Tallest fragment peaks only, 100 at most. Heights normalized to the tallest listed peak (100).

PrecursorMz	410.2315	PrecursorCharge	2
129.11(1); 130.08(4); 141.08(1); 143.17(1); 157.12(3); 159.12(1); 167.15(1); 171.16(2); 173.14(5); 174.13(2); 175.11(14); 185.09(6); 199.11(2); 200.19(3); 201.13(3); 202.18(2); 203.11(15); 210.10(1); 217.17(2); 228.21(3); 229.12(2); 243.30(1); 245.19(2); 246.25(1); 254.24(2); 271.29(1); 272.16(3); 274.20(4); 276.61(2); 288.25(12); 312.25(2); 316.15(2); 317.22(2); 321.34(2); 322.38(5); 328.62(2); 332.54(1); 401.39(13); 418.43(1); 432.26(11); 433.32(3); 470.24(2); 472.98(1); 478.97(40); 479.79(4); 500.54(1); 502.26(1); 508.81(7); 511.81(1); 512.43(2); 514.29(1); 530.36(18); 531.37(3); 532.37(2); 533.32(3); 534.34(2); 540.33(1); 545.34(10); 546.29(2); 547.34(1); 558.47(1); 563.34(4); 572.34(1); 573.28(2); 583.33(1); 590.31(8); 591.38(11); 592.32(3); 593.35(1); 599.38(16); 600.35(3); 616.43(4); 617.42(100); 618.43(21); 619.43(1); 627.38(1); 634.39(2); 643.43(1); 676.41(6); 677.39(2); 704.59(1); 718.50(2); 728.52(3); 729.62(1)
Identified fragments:
288.25: y2
530.36: y4
617.42: y5
203.11: b2
157.12: y1-H2O
512.43: y4-H2O
599.38: y5-H2O
185.09: b2-H2O
272.16: b3-H2O
175.11: y1 or a2
531.37: y4+i
618.43: y5+i
Match: TTSELLR
Estimated probability: 0.99
Elemental formula: C34H62N10O13 | Monoisotopic mass: 818.4498 Da | Matched intensity: 48% | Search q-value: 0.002 | Protein match: Phenylalanine--tRNA ligase beta subunit (pheT, Q6MMJ1) | Residues: 501-507 | Organism: Bdellovibrio bacteriovorus | Precursor neutral mass: 818.448 Da

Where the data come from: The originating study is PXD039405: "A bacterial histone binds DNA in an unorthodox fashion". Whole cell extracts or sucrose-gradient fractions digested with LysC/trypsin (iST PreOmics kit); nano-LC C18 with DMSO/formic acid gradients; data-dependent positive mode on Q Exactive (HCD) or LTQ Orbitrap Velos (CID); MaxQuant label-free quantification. Experimental condition: organism: Bdellovibrio bacteriovorus; material: cells; extract: sucrose gradient top fraction (soluble cytosolic proteins); method: LTQ Orbitrap Velos, CID, 120 min stepped gradient. Digest: trypsin. Frag. method: CID. The fragment scans are low resolution (about ±0.5 m/z).